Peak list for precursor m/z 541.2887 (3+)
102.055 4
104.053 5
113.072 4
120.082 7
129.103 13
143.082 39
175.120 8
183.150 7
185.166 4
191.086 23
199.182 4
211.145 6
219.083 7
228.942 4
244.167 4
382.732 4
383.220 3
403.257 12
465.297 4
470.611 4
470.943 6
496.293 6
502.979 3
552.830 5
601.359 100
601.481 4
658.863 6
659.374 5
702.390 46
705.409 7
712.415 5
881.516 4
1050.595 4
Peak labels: 104.053 [immonium M] | 120.082 [immonium F] | 175.120 [y1] | 183.150 [PI-CO internal] | 191.086 [a2] | 211.145 [PI internal] | 219.083 [b2] | 403.257 [y6^2] | 496.293 [y8^2] | 552.830 [y9^2] | 601.359 [y10^2] | 658.863 [y11^2] | 702.390 [y12^2]
Peptide candidates:
1) SMSDPIADFLTRIR (0.99)
Modified residues: none
Theoretical neutral mass: 1620.8294 Da
Error: +9.2 ppm
Intensity explained: 65%
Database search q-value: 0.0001
Protein: Small ribosomal subunit protein uS8 (rpsH, A0A8S0Y202)
Position in protein: 2-15
Observed mass: 1620.844 Da

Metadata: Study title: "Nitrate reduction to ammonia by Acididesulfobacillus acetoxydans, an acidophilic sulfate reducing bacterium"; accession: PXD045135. The sample material stems from Acididesulfobacillus acetoxydans. The sample: strain: DSM 29876; material: cells; medium: anoxic basal medium with glycerol and yeast extract; time: mid-exponential phase; treatment: sulfate as electron acceptor (20 mM sulfate). The peptides result from digestion with trypsin. MS/MS on Orbitrap Exploris 480, fragmentation by HCD.